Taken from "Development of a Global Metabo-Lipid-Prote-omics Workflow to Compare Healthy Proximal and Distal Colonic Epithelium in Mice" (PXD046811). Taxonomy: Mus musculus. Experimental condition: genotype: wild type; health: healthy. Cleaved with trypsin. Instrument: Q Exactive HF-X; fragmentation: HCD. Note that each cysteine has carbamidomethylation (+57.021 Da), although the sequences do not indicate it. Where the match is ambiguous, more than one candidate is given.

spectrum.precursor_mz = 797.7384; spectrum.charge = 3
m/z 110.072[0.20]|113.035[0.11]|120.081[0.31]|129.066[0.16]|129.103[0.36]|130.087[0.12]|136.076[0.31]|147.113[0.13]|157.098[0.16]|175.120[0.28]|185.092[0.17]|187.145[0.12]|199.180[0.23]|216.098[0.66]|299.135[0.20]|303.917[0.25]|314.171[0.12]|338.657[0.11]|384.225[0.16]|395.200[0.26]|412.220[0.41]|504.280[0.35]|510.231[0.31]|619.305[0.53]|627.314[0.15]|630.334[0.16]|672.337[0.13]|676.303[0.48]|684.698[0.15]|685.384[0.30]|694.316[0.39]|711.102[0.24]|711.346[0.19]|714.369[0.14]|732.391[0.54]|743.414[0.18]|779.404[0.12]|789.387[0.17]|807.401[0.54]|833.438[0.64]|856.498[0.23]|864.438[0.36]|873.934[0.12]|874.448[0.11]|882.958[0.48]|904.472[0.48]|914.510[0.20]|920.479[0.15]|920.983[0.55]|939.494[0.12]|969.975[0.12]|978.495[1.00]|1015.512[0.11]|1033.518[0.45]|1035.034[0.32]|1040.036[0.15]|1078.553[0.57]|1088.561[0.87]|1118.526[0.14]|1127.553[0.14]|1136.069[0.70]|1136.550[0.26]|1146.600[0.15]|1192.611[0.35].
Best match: TNPSNLPYKETLEATLDSLER [confident, 99%]
Molecular formula: C103H167N27O38
Calculated monoisotopic mass: 2390.1965 Da
Error: -1.3 ppm
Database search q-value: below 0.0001
From protein: Methyltransferase like 27 (Mettl27, Q8BGM4)
Residues: 170-190
Order not shown by the fragments: T1-N2, S4-N5, P7-K9, E10-T11, S18-E20
Peak identities:
m/z 1088.561: y19²⁺
m/z 216.098: b2
m/z 833.438: y7
m/z 732.391: y6
m/z 619.305: y5
m/z 882.958: y15²⁺
m/z 904.472: y8
m/z 1033.518: y9
m/z 412.220: int(PSNL)
m/z 504.280: y4
m/z 136.076: immonium Y
m/z 175.120: y1
m/z 299.135: int(NPS)
m/z 627.314: b6
m/z 1146.600: y10
m/z 1040.036: y18²⁺
m/z 1127.553: b10-NH3
m/z 672.337: int(PSNLPY)
m/z 314.171: int(LEA)
m/z 939.494: y16²⁺
m/z 1015.512: b9
m/z 874.448: y15-NH3²⁺